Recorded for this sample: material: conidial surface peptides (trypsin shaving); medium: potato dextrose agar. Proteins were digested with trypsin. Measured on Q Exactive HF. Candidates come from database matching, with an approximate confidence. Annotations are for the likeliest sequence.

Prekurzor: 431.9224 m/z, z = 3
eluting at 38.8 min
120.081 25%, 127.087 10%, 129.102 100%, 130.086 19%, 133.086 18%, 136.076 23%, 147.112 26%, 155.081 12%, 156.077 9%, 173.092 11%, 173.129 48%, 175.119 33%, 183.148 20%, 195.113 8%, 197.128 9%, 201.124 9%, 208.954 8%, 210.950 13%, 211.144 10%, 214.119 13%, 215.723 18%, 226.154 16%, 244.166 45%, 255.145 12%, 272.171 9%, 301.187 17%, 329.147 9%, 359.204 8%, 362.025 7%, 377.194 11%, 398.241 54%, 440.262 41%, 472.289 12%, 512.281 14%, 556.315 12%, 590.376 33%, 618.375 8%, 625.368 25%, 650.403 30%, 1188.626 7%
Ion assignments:
y_1	147.112
y_2	244.166
y_3	301.187
y_4	398.241
y_5	512.281
y_6	625.368
b_5	556.315
y_1-H2O	129.102
y_1-NH3	130.086
y_2-H2O	226.154
b_2-NH3	211.144
internal-AQE	329.147
Peptide: KVAQEIINPGPK (99%)
Elemental formula: C58H100N16O17 | Theoretical neutral mass: 1292.7452 Da | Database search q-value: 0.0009 | Protein: Uncharacterized protein (AFUA_1G13670, E9R0F1) | Location: 66-77 | Measured neutral mass: 1292.745 Da | Stretches of unproven order: K1-E5